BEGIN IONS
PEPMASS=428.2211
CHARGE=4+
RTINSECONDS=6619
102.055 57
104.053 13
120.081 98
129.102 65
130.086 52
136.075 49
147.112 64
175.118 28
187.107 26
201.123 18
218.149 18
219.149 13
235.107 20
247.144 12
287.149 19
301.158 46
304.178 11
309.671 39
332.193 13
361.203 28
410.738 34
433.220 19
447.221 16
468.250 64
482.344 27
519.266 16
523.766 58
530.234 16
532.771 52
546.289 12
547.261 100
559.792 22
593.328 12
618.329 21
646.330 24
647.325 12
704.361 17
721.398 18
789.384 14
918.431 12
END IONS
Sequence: FRENVEDVFREAAK - 0.99
Molecular formula: C75H116N22O24; Cleavages seen: 9 of 13; Protein: Rho-related GTP-binding protein RhoF (RHOF, Q9HBH0); Protein positions: 177-190; Measured neutral mass: 1708.855 Da; Order not fixed by the main ion series: F1-R2, F9-A12
Interpreted peaks: 102.06: imm. E | 120.08: imm. F | 129.10: y1-H2O | 130.09: y1-NH3 | 147.11: y1 | 201.12: y2-NH3 | 218.15: y2 | 219.15: int VF-CO | 247.14: int VF | 287.15: b2-NH3 | 304.18: b2 | 361.20: y6++ | 410.74: y7++ | 433.22: b3 | 468.25: y8++ | 519.27: a4 | 523.77: y9-H2O++ | 530.23: b4-NH3 | 532.77: y9++ | 547.26: b4 | 646.33: b5 | 721.40: y6

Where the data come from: Sample species: Homo sapiens. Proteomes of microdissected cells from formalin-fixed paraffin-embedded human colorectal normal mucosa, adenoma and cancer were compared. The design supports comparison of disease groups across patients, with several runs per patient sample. Experimental condition: material: colorectal tissue, microdissected cells (FFPE); clinical group: adenoma. Cleaved with trypsin. Fragmentation was done with HCD.